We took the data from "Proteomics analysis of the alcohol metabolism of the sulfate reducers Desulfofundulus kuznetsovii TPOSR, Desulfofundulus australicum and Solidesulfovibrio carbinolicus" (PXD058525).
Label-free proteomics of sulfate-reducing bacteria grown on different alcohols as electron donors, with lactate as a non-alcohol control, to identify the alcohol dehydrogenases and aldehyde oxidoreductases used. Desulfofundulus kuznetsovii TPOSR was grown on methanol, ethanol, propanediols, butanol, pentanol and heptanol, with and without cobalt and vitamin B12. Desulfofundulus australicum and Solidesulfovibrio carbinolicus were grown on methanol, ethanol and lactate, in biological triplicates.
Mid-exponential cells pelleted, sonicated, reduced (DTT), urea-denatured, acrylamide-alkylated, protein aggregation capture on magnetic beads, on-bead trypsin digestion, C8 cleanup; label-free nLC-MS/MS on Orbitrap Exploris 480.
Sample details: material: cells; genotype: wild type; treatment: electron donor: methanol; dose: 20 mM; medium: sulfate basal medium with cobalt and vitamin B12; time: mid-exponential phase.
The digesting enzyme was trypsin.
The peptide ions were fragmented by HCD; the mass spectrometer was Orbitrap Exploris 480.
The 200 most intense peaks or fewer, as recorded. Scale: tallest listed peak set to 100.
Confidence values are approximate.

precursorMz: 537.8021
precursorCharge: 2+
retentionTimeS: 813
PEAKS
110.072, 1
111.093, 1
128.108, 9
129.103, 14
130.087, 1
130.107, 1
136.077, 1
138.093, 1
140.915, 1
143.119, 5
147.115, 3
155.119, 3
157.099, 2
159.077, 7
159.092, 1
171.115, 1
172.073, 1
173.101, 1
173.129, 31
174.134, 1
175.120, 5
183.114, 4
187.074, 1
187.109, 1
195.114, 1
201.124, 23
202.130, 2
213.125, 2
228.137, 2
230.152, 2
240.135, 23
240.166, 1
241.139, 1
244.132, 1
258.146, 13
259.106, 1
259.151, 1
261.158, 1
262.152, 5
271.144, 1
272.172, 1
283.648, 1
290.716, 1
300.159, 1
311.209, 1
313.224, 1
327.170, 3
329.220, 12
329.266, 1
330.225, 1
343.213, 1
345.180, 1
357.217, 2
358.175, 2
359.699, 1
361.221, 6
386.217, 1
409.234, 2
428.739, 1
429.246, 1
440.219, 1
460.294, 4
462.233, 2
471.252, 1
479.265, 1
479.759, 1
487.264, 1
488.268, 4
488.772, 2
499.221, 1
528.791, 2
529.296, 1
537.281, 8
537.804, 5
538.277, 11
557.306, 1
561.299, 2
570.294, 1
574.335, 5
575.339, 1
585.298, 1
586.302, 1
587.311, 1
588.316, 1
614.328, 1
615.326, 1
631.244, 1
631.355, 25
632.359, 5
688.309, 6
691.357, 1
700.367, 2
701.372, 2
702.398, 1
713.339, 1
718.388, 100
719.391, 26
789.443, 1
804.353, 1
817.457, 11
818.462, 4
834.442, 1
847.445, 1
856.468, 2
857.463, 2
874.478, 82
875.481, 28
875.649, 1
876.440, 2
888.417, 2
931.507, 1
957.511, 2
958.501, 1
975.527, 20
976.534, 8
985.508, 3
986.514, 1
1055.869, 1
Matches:
  VTGVSGNVVSR | 99%
Formula: C44H79N15O16 | Monoisotopic mass: 1073.5829 Da | Mass error: +6.3 ppm | Bonds covered: 10 of 10 | From protein: Phosphatase (C3Y92_15255, A0A4P6HMS8) | Location: 217-227 | Neutral mass: 1073.590 Da
Peak identities:
GV-CO internal: 129.103
GV-CO internal iso1: 130.107
GV internal: 157.099
TG internal: 159.077
GN internal: 172.073
a2: 173.129
a2 iso1: 174.134
y1: 175.120
b2-H2O: 183.114
VS internal: 187.109
b2: 201.124
b2 iso1: 202.130
a3: 230.152
b3-H2O: 240.135
b3-H2O iso1: 241.139
GVS internal: 244.132
b3: 258.146
SGN internal: 259.106
b3 iso1: 259.151
y2: 262.152
GNV internal: 271.144
a4: 329.220
a4 iso1: 330.225
y3-H2O: 343.213
TGVS internal: 345.180
b4: 357.217
VSGN internal: 358.175
y7(2+): 359.699
y3: 361.221
y8(2+): 409.234
y9-H2O(2+): 428.739
y4: 460.294
y10-H2O(2+): 479.265
y10(2+): 488.268
y10(2+) iso1: 488.772
prec-H2O(2+): 528.791
prec-H2O(2+) iso1: 529.296
prec(2+): 537.804
y5-NH3: 557.306
y5: 574.335
y5 iso1: 575.339
y6-NH3: 614.328
y6: 631.355
y6 iso1: 632.359
y7: 718.388
y7 iso1: 719.391
y8: 817.457
y8 iso1: 818.462
y9-H2O: 856.468
y9: 874.478
y9 iso1: 875.481
y10-H2O: 957.511
y10-NH3: 958.501
y10: 975.527
y10 iso1: 976.534